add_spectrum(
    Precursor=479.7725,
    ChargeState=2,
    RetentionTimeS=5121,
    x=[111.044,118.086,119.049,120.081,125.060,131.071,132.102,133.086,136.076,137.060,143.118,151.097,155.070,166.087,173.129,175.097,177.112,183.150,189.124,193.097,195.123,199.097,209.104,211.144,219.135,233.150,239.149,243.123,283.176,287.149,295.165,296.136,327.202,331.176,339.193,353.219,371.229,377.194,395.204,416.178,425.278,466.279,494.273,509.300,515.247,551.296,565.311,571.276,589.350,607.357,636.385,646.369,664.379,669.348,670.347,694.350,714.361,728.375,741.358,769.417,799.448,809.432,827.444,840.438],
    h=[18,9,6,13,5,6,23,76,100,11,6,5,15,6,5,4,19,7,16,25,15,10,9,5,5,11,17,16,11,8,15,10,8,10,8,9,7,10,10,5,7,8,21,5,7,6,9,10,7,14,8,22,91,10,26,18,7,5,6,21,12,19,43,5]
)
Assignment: AHSVVLGYL 0.99
Theoretical neutral mass: 957.5284 Da
Mass error: +2.2 ppm
Intensity explained: 44%
Backbone bonds with an ion: 7 of 8
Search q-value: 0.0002
Protein match: Exocyst complex component 4 (EXOC4, Q96A65)
Observed mass: 957.530 Da
Stretches of unproven order: A1-H2
Identified fragments: 132.102 y1; 295.165 y2; 209.104 b2; 296.136 b3; 395.204 b4; 494.273 b5; 607.357 b6; 664.379 b7; 827.444 b8; 377.194 b4-H2O; 589.350 b6-H2O; 646.369 b7-H2O; 809.432 b8-H2O; 466.279 a5; 636.385 a7; 799.448 a8; 136.076 Y immonium

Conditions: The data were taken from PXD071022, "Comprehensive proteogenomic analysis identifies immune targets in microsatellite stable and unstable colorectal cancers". The sample material stems from Homo sapiens. Sample conditions: material: primary tumor tissue (colon); clinical group: colorectal adenocarcinoma; extract: HLA class I peptides (W6/32 immunoprecipitation). These are peptides measured without any protease digest. Data acquired on Orbitrap Ascend.